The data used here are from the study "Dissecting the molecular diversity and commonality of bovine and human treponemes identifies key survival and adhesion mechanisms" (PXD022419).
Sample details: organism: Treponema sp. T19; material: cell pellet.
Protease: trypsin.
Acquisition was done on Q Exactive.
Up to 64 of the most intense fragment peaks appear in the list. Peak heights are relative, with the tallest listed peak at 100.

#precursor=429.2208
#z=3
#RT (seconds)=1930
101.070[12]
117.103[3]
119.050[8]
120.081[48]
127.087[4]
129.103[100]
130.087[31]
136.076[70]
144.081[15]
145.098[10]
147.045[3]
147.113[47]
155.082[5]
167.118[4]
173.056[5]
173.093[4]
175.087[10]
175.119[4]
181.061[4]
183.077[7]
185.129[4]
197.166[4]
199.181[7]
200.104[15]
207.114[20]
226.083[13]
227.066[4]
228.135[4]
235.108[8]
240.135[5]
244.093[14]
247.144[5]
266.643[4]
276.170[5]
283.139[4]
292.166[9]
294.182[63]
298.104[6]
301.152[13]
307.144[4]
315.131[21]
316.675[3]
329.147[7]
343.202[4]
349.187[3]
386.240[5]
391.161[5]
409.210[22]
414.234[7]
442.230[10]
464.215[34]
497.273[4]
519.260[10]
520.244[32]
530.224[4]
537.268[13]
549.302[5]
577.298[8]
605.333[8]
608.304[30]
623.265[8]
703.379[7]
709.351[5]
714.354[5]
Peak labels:
101.070,imm. Q
120.081,imm. F
129.103,y1-H2O
130.087,y1-NH3
136.076,imm. Y
145.098,internal-TA-CO
147.113,y1
155.082,internal-TA-H2O
173.056,internal-GD
173.093,internal-TA
200.104,internal-AQ
244.093,internal-QD
276.170,y2-H2O
292.166,b2
294.182,y2
301.152,internal-KGD
315.131,internal-AQD
349.187,b3
391.161,internal-QDF
409.210,y3
414.234,internal-KGDL
464.215,b4
519.260,y4-H2O
520.244,y4-NH3
537.268,y4
549.302,a5
577.298,b5
608.304,y5
709.351,y6
Suggested sequence: YKGDLTAQDFK
Probability: 99%
Calculated mass: 1284.6350 Da | Precursor mass error: +4.3 ppm | Source protein: Uncharacterized protein (HMPREF9195_00544, A0AA87NTT5) | Neutral mass: 1284.641 Da